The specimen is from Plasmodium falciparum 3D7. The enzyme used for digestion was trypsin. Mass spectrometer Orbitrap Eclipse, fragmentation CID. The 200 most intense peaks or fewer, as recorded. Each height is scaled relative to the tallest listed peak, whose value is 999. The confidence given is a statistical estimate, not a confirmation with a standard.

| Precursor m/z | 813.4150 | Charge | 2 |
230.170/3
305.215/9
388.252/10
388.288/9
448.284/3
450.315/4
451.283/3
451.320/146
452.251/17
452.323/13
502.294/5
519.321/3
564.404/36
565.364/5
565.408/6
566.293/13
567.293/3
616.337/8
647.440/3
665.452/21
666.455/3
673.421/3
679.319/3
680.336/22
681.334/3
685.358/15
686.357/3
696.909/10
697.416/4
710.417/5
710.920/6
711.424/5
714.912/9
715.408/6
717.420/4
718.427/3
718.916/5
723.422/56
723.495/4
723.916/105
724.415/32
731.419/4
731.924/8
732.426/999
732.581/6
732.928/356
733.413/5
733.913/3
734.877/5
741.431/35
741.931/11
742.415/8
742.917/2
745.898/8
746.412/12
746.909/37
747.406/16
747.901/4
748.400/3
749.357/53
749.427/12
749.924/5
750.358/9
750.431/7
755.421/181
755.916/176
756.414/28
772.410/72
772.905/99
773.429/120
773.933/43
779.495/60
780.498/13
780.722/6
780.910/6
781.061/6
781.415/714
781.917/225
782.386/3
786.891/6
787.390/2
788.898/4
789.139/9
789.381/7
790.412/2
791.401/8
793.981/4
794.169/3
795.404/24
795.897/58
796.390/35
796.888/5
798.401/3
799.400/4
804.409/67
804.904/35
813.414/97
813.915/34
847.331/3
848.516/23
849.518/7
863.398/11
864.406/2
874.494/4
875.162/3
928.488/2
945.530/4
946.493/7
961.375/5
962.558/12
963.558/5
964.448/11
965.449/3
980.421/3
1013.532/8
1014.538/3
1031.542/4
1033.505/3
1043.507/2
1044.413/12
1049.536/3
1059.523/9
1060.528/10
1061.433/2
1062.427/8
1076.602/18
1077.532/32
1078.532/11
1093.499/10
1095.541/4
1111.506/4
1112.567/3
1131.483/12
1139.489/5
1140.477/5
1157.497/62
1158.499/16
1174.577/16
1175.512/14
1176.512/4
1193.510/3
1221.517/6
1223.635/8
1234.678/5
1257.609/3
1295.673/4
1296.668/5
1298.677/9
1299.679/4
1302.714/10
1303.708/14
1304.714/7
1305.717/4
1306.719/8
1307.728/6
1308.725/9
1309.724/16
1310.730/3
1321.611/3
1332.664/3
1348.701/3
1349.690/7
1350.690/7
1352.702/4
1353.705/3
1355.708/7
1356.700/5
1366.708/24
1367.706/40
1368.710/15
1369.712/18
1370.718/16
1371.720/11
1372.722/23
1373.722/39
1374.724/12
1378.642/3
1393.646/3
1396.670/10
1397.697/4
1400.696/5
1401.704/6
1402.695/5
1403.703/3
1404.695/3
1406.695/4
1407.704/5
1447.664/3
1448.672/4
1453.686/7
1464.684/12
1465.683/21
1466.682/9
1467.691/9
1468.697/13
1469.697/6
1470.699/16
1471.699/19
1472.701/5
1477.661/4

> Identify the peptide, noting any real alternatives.
(+304.21)-M(+15.99)NNS(+79.97)NTIK(+304.21)
Probability: 99%
Next best: -

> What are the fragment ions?
451.320 y1+ +K(+304.21), 564.404 y2+ +I, 665.452 y3+ +T, 779.495 y4+ +N, 946.493 y5+ +S(+79.97), 1060.528 y6+ +N, 1174.577 y7+ +N, 452.251 b1+ +(+304.21)-M(+15.99), 566.293 b2+ +N, 680.336 b3+ +N, 847.331 b4+ +S(+79.97), 961.375 b5+ +N, 1062.427 b6+ +T, 1175.512 b7+ +I, 647.440 y3-H2O+, 848.516 y5-H3PO4+, 928.488 y5-H2O+, 962.558 y6-H3PO4+, 1043.507 y6-NH3+, 1076.602 y7-H3PO4+, 502.294 b2-CH4SO+, 616.337 b3-CH4SO+, 749.357 b4-H3PO4+, 863.398 b5-H3PO4+, 964.448 b6-H3PO4+, 1044.413 b6-H2O+, 1077.532 b7-H3PO4+, 1111.506 b7-CH4SO+, 1157.497 b7-H2O+, 781.415 parent-CH4SO++, 804.409 parent-H2O++, 813.414 parent++, 305.215 intact tag, 452.323 y1+ isotope, 565.408 y2+ isotope, 567.293 b2+ isotope, 666.455 y3+ isotope, 681.334 b3+ isotope, 750.358 b4-H3PO4+ isotope, 780.498 y4+ isotope, 781.917 parent-CH4SO++ isotope, 804.904 parent-H2O++ isotope, 813.915 parent++ isotope, 849.518 y5-H3PO4+ isotope, 864.406 b5-H3PO4+ isotope, 963.558 y6-H3PO4+ isotope, 965.449 b6-H3PO4+ isotope, 1078.532 b7-H3PO4+ isotope, 1158.499 b7-H2O+ isotope, 1176.512 b7+ isotope